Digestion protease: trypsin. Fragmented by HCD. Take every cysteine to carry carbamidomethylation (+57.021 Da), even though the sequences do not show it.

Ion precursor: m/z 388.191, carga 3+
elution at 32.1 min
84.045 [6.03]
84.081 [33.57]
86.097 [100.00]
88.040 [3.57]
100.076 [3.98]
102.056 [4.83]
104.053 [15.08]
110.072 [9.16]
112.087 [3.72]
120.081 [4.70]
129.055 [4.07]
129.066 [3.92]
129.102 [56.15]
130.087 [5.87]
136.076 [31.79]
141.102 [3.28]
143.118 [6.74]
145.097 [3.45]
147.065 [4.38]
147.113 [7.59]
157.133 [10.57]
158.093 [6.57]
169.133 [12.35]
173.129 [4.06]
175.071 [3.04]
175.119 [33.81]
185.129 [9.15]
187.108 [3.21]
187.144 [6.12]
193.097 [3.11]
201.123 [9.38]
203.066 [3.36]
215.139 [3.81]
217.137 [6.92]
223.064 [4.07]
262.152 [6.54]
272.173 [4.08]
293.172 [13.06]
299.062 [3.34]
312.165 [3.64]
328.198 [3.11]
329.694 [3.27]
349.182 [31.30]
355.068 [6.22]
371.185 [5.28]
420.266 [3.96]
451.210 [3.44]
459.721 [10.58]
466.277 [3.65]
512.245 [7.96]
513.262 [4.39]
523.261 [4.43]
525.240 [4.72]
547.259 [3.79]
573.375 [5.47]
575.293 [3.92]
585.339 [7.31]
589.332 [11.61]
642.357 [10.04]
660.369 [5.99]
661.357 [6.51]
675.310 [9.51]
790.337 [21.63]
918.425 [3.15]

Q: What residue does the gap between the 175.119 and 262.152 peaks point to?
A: Measured gap 87.033 versus residue mass 87.032: a match to serine (S).

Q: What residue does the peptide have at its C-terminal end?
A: The residue is arginine (R).

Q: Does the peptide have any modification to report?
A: No, none.

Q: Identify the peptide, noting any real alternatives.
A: LMKDYYSSR (prob. 99%)

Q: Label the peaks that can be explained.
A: 84.081 K-NH3 immonium; 86.097 L/I immonium; 88.040 D immonium; 104.053 M immonium; 112.087 R-NH3 immonium; 136.076 Y immonium; 158.093 y1-NH3; 175.071 internal SS; 175.119 y1; 217.137 a2; 262.152 y2; 349.182 y3; 451.210 b7++; 459.721 y7++; 512.245 y4; 525.240 y8++; 675.310 y5; 790.337 y6; 918.425 y7

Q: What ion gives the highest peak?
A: The ion at m/z 86.097 is L/I immonium, corresponding to the immonium ion of leucine or isoleucine.